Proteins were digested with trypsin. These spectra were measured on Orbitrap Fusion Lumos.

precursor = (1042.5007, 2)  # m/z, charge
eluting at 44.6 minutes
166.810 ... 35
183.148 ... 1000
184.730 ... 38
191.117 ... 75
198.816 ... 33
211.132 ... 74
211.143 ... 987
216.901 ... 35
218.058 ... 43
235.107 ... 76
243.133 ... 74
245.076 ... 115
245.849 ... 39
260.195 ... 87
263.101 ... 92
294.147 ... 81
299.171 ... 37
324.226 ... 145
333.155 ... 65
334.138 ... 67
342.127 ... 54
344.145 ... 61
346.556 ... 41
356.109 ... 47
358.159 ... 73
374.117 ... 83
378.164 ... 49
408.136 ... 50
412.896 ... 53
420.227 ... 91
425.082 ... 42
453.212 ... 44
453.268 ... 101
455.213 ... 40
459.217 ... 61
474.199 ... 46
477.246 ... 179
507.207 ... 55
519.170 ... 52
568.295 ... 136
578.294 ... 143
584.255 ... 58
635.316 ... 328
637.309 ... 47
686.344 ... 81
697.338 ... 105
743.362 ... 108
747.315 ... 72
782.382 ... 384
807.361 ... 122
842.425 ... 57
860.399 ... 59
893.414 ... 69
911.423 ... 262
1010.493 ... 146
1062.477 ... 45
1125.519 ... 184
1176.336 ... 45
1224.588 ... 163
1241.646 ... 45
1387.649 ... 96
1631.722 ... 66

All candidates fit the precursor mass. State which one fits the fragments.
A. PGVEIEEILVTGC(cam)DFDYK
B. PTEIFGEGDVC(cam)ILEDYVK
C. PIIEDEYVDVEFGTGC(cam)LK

C, i.e. PIIEDEYVDVEFGTGC(cam)LK. Matched b and y ions per candidate: 0 for A, 0 for B and 18 for C.

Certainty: fairly confident, 90%
Matched peaks: a(2)+ 183.148; b(2)+ 211.143; int. GC(cam) 218.058; int. IE 243.133; int. ED 245.076; y(2)+ 260.195; b(3)+ 324.226; int. EFG 334.138; int. DVE 344.145; int. EDE-H2O 356.109; int. IED 358.159; int. EDE 374.117; int. YVD 378.164; int. DEY 408.136; y(3)+ 420.227; b(4)+ 453.268; y(4)+ 477.246; int. DEYV 507.207; b(5)+ 568.295; y(5)+ 578.294; y(6)+ 635.316; b(6)+ 697.338; y(7)+ 782.382; y(14)-H2O++ 807.361; b(7)+ 860.399; y(8)-H2O+ 893.414; y(8)+ 911.423; y(9)+ 1010.493; y(10)+ 1125.519; y(11)+ 1224.588; y(12)+ 1387.649; y(14)+ 1631.722